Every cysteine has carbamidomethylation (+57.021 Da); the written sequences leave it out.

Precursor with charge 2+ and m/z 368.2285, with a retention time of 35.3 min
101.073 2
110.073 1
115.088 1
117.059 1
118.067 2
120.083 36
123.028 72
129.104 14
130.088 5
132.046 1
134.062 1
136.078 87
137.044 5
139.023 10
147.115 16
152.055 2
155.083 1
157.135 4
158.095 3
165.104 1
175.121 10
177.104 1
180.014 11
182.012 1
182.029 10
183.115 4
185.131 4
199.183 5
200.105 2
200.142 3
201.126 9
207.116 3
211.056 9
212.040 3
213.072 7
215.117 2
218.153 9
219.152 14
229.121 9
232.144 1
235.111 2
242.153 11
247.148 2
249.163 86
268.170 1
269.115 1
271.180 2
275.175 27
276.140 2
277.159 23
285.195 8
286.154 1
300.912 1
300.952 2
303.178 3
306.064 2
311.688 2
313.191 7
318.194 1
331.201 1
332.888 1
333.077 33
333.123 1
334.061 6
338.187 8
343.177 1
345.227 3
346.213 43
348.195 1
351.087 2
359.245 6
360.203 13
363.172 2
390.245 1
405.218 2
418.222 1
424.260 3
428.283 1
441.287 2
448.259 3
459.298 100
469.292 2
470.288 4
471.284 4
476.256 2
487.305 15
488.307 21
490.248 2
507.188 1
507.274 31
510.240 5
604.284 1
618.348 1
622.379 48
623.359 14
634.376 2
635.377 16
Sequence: LYLAGAK (98%)
Mods: none
Chemical formula: C35H58N8O9
Calculated monoisotopic mass: 734.4327 Da
Organism: Carnobacterium maltaromaticum
Neutral mass: 734.442 Da
Annotated peaks: 147.115 [y1] | 218.153 [y2] | 275.175 [y3] | 346.213 [y4] | 459.298 [y5] | 311.688 [y6^2] | 277.159 [b2] | 390.245 [b3] | 129.104 [y1-H2O] | 130.088 [y1-NH3] | 200.142 [y2-H2O] | 201.126 [y2-NH3] | 249.163 [a2] | 157.135 [internal LA-CO] | 185.131 [internal LA] | 200.105 [internal AGA] | 242.153 [internal LAG] | 313.191 [internal LAGA] | 348.195 [internal YLA] | 405.218 [internal YLAG] | 136.078 [Imm-Y]

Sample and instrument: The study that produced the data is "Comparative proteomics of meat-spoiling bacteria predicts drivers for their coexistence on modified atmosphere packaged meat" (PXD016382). The sample: material: bacterial cells; medium: meat simulation medium; time: exponential growth phase. The peptides result from digestion with trypsin. The instrument in this experiment was Q Exactive HF-X; ions were fragmented by HCD.